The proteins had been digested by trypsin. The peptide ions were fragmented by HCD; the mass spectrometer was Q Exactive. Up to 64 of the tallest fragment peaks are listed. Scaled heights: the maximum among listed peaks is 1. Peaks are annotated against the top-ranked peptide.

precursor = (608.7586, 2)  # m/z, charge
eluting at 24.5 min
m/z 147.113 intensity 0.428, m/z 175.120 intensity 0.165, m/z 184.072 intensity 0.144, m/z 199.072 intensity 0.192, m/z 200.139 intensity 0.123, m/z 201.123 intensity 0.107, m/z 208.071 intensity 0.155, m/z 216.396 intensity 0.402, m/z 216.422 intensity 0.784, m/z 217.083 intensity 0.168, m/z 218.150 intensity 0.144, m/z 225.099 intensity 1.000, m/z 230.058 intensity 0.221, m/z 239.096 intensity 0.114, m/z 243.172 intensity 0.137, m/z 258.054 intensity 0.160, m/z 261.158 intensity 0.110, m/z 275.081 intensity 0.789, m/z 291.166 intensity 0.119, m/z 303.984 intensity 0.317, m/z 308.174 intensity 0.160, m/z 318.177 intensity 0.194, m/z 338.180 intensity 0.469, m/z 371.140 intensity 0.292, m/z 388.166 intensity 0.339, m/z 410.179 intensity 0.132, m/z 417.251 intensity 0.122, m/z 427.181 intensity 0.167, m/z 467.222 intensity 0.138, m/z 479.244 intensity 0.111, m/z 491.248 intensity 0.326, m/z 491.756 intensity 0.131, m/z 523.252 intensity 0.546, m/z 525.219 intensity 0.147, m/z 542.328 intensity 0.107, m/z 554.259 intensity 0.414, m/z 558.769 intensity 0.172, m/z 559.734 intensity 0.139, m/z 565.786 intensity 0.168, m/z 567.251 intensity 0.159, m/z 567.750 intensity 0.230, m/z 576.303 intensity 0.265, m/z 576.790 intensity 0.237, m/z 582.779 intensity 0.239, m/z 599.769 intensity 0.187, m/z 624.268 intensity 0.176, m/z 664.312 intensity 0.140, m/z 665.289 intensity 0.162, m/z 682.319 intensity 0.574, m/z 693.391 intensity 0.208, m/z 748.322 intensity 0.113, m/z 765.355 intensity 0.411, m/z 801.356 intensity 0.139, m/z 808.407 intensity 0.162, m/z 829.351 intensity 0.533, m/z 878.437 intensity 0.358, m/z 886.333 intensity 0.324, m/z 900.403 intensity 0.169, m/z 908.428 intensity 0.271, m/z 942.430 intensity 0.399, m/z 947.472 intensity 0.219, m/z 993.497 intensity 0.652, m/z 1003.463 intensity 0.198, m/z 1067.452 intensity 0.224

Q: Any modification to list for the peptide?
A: Yes. What should be reported: carbamidomethylation on C1 and oxidation on M4.

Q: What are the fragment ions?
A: y1+ (175.12); b2-NH3+ (258.05); b2+ (275.08); y2+ (338.18); b3-NH3+ (371.14); b3+ (388.17); y3+ (467.22); y4+ (554.26); y5-H2O+ (664.31); y5-NH3+ (665.29); y5+ (682.32); y6-CH4SO+ (765.36); y6+ (829.35); y7-CH4SO+ (878.44); y7+ (942.43)

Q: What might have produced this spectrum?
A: C[+57.0215]NLM[+15.9949]QSEYR
Match probability: 99%
Apparently also in the isolation window: SHGQDYLVGNK (2+), giving y1+ (147.11); b2+ (225.10); y2+ (261.16); y3+ (318.18); b4+ (410.18); y6+ (693.39); b7+ (801.36); y9+ (993.50)